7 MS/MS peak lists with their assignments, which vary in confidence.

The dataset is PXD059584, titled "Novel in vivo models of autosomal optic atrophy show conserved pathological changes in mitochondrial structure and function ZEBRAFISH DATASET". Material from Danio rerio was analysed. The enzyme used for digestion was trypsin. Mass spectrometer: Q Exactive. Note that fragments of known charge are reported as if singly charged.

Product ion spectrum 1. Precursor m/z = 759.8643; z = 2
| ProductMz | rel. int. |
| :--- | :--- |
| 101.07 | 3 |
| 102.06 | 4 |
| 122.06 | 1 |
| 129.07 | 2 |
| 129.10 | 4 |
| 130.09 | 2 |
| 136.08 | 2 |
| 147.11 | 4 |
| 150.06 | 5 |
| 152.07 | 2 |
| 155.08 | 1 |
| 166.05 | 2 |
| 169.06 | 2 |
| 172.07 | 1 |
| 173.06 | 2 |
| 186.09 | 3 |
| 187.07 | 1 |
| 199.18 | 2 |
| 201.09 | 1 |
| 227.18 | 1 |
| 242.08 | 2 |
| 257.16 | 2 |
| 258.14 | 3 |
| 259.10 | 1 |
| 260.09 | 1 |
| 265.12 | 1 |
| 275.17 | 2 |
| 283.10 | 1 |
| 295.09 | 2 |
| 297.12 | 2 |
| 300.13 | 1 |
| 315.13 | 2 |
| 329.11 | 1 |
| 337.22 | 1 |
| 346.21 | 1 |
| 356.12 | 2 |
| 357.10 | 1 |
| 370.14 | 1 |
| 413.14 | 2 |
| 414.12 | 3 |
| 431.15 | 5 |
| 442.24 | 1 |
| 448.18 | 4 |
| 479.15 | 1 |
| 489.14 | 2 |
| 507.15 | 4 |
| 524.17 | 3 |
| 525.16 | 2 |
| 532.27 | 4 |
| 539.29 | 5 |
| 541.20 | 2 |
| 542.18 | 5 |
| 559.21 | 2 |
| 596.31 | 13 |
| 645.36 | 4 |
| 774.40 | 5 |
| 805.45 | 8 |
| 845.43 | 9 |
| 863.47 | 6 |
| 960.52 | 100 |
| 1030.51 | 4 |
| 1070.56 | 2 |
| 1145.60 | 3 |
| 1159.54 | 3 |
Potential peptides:
* DGSNGQPGPIGPP[+15.9949]GPR - 0.35
* something else - 0.65
Peak annotations: 101.07 = imm Q | 155.08 = PG internal | 172.07 = NG internal | 173.06 = b2 | 186.09 = GQ internal | 242.08 = b3-H2O | 260.09 = b3 | 300.13 = NGQ internal | 356.12 = b4-H2O | 357.10 = b4-NH3 | 413.14 = b5-H2O | 414.12 = b5-NH3 | 431.15 = b5 | 442.24 = y4 | 539.29 = y5 | 541.20 = b6-H2O | 542.18 = b6-NH3 | 559.21 = b6 | 596.31 = y6 | 863.47 = y9 | 960.52 = y10 | 1145.60 = y12

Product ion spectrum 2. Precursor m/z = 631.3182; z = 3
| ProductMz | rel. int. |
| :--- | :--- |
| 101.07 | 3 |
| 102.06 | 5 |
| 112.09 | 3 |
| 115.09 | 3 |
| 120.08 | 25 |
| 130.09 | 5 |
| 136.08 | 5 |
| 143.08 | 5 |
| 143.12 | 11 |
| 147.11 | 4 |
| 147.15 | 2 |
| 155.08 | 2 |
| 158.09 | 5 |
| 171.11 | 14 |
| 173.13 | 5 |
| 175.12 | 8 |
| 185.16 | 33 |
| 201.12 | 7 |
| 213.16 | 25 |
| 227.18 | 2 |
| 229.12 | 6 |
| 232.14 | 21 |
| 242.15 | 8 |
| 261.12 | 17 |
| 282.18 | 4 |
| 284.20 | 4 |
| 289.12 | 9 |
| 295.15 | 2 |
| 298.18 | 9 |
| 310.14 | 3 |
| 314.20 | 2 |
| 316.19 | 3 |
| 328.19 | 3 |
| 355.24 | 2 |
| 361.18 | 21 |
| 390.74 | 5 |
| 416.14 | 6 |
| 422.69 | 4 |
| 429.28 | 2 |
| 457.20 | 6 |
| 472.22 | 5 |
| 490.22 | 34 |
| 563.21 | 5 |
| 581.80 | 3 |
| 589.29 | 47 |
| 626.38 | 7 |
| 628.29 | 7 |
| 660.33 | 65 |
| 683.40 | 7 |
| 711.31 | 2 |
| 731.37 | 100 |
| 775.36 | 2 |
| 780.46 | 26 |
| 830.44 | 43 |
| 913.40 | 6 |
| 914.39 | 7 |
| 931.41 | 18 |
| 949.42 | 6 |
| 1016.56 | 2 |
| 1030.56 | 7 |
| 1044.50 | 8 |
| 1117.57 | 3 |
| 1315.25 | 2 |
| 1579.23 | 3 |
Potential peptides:
* VLADDNFSSIVAAVEEGR - 0.99
PTMs: none; Formula: C81H130N22O30; Precursor error: +0.2 ppm; Cleavage: one end was not made by the enzyme; Order not fixed by the main ion series: V1-L2, D4-N6
Peak annotations: 102.06 = imm E | 112.09 = imm R-NH3 | 115.09 = AA-CO internal | 120.08 = imm F | 143.08 = AA internal | 143.12 = VA-CO internal | 158.09 = y1-NH3 | 171.11 = VA internal | 173.13 = SI-CO internal | 175.12 = y1 | 185.16 = a2 | 201.12 = SI internal | 213.16 = b2 | 229.12 = VE internal | 232.14 = y2 | 242.15 = VAA internal | 284.20 = b3 | 295.15 = y5 2+ | 361.18 = y3 | 416.14 = ADDN internal | 472.22 = y4-H2O | 490.22 = y4 | 589.29 = y5 | 628.29 = b6 | 660.33 = y6 | 731.37 = y7 | 775.36 = b7 | 830.44 = y8 | 931.41 = b9-H2O | 949.42 = b9 | 1030.56 = y10 | 1044.50 = b10-H2O | 1117.57 = y11

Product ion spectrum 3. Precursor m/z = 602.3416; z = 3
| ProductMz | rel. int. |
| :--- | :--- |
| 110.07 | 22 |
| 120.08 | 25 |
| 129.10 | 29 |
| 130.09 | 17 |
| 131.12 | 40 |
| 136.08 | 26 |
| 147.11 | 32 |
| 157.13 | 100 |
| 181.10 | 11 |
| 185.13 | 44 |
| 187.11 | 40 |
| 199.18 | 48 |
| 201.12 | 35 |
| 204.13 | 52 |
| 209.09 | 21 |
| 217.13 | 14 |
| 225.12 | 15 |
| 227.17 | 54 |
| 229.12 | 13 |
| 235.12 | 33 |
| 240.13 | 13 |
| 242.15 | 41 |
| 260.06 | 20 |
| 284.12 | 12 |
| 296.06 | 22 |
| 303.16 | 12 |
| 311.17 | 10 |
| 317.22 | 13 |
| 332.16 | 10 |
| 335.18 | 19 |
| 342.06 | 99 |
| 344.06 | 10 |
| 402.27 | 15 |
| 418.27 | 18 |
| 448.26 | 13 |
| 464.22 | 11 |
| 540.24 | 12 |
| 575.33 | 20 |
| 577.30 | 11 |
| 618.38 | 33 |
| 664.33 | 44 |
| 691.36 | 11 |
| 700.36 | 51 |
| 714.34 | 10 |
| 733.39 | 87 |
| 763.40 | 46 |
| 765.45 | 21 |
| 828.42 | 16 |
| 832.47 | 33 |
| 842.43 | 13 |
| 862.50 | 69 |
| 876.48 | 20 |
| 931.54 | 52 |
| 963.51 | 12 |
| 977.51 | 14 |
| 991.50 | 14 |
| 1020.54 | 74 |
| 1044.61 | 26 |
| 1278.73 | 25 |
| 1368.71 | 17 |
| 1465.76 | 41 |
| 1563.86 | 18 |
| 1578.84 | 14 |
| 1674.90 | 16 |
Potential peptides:
* LQADVPHIVVGTPGRVF - 0.90
PTMs: none; Formula: C83H133N23O22; Precursor error: +1.9 ppm; Protein's organism: Danio rerio; Cleavage: one end was not made by the enzyme; Order not fixed by the main ion series: L1-Q2, A3-V5, P6-H7, G11-T12, P13-F17
Peak annotations: 110.07 = imm H | 120.08 = imm F | 225.12 = b2-NH3 | 242.15 = b2 | 575.33 = y5 | 733.39 = y7 | 832.47 = y8 | 931.54 = y9 | 1044.61 = y10 | 1278.73 = y12 | 1563.86 = y15 | 1674.90 = y16-NH3

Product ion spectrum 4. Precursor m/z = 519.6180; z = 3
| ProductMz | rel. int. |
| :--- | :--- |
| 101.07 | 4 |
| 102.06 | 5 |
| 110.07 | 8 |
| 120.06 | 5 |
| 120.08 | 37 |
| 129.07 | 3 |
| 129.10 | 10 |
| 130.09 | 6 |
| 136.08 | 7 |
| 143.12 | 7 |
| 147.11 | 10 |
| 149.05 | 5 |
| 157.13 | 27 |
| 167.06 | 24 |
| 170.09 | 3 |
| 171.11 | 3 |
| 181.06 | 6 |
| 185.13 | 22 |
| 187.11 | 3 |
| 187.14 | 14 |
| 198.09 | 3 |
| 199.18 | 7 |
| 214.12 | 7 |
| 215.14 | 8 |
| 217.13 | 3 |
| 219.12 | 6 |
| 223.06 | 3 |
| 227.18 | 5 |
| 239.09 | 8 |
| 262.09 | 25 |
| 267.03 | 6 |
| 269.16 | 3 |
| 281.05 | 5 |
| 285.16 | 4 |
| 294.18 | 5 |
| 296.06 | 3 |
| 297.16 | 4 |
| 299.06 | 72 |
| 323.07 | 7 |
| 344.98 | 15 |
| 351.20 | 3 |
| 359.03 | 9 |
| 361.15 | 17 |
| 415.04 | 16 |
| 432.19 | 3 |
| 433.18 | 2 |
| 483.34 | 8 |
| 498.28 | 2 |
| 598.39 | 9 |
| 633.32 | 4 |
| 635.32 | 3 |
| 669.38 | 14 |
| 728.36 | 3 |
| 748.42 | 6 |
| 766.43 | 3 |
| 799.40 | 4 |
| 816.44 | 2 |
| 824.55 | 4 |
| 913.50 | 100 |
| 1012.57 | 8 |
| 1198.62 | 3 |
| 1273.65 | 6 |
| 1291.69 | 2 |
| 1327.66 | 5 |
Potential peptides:
* LAVNM[+15.9949]VPFPRLHF - 0.99
PTMs: oxidation on M5; Formula: C74H113N19O16S; Precursor error: -0.8 ppm; Cleavage: one end was not made by the enzyme; Order not fixed by the main ion series: L1-A2, N4-M5, P9-F13
Peak annotations: 110.07 = imm H | 120.08 = imm F | 157.13 = a2 | 185.13 = b2 | 285.16 = AVN internal | 361.15 = VNM[+15.9949] internal | 498.28 = y8-NH3 2+ | 669.38 = y5 | 748.42 = PFPRLH internal | 816.44 = y6 | 913.50 = y7 | 1012.57 = y8 | 1273.65 = y10

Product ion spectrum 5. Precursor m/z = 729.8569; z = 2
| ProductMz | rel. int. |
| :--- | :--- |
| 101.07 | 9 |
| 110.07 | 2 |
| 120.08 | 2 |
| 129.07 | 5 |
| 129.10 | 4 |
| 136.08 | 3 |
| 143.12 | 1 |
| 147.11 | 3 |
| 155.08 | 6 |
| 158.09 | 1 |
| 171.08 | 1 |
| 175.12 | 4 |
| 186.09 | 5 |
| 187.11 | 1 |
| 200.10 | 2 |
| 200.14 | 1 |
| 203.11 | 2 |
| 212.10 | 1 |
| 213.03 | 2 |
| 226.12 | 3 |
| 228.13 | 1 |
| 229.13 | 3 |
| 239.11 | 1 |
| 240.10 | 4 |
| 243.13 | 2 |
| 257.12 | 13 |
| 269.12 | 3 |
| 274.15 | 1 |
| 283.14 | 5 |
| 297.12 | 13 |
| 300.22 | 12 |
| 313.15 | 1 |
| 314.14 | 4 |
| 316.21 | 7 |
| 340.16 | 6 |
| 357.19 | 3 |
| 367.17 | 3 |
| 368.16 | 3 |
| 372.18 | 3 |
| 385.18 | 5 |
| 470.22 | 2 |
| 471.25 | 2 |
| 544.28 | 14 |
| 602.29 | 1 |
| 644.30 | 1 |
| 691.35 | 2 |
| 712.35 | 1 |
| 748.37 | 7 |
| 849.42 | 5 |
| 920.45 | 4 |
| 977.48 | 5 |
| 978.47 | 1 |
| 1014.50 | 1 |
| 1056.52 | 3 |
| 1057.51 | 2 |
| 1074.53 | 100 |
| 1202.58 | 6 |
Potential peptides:
* GAQGAPGATGFP[+15.9949]GAAGR - 0.70
* something else - 0.30
Peak annotations: 101.07 = a2 | 120.08 = imm F | 129.07 = b2 | 155.08 = PG internal | 158.09 = y1-NH3 | 171.08 = P[+15.9949]G internal | 175.12 = y1 | 186.09 = QG internal | 200.10 = AQ internal | 226.12 = GAP internal | 229.13 = a3 | 239.11 = b3-H2O | 240.10 = b3-NH3 | 257.12 = b3 | 283.14 = GAPG internal | 297.12 = b4-NH3 | 313.15 = P[+15.9949]GAA internal | 314.14 = b4 | 357.19 = y4-NH3 | 367.17 = b5-H2O | 368.16 = b5-NH3 | 385.18 = b5 | 544.28 = y6 | 691.35 = y7 | 748.37 = y8 | 849.42 = y9 | 920.45 = y10 | 977.48 = y11 | 1056.52 = y12-H2O | 1057.51 = y12-NH3 | 1074.53 = y12 | 1202.58 = y14

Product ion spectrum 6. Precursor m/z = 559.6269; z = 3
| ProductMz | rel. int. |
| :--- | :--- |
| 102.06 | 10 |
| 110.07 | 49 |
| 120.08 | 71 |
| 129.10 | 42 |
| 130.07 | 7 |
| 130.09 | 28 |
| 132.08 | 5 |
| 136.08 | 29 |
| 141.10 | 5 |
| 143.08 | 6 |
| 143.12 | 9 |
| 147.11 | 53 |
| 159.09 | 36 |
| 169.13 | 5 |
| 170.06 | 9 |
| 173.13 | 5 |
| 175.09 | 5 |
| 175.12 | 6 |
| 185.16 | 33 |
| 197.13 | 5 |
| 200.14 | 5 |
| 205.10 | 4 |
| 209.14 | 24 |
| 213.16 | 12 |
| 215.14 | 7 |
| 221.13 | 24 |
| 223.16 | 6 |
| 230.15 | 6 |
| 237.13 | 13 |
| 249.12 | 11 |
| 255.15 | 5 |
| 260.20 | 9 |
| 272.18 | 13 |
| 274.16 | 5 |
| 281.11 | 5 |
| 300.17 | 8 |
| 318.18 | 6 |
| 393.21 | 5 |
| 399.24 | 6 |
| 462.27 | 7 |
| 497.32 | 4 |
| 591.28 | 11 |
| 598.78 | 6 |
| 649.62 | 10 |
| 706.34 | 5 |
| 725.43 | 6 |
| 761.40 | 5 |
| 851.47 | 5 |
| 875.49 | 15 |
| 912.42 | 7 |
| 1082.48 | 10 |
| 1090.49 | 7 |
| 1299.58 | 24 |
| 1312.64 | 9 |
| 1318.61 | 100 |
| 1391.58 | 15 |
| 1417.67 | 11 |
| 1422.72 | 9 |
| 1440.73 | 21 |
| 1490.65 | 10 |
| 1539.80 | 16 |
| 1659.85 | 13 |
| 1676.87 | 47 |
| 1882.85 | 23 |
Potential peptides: none found

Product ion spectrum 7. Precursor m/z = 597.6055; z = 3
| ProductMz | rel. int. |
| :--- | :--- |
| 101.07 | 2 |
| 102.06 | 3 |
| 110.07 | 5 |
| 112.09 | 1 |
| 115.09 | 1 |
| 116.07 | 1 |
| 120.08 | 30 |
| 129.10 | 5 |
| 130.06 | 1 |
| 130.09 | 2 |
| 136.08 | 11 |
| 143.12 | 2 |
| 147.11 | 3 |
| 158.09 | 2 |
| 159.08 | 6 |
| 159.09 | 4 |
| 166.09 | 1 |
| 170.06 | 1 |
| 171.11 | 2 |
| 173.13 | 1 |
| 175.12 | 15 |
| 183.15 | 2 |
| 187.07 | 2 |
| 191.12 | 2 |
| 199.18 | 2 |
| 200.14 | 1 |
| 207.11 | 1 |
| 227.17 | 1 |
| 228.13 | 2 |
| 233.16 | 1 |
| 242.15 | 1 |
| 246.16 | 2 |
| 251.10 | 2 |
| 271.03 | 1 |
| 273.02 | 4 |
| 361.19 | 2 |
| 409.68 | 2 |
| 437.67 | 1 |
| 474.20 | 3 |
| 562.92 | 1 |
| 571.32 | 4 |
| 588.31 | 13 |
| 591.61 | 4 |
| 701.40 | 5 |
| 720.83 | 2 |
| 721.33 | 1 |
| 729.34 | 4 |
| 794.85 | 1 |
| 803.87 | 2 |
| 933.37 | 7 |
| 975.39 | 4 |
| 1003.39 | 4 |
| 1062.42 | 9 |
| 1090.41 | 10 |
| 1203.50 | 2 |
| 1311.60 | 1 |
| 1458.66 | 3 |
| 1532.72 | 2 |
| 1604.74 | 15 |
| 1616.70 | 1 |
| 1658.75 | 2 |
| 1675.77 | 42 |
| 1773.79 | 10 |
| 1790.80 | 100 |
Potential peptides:
* DAFQNAYLELGGLGER plus a calcium ion in place of two protons (+37.947 Da), site not determined - 0.40
* something else - 0.60
Peak annotations: 101.07 = imm Q | 102.06 = imm E | 112.09 = imm R-NH3 | 120.08 = imm F | 136.08 = imm Y | 143.12 = LG-CO internal | 158.09 = y1-NH3 | 159.08 = a2 | 171.11 = LG internal | 175.12 = y1 | 187.07 = b2 | 228.13 = LGG internal | 361.19 = y3 | 588.31 = y6 | 591.61 = p-H2O 3+ | 701.40 = y7 | 720.83 = y13-NH3 2+ | 729.34 = y13 2+ | 1062.42 = a9 | 1090.41 = b9 | 1203.50 = b10 | 1311.60 = y12-H2O | 1604.74 = y14 | 1616.70 = b15 | 1658.75 = y15-NH3 | 1675.77 = y15 | 1790.80 = p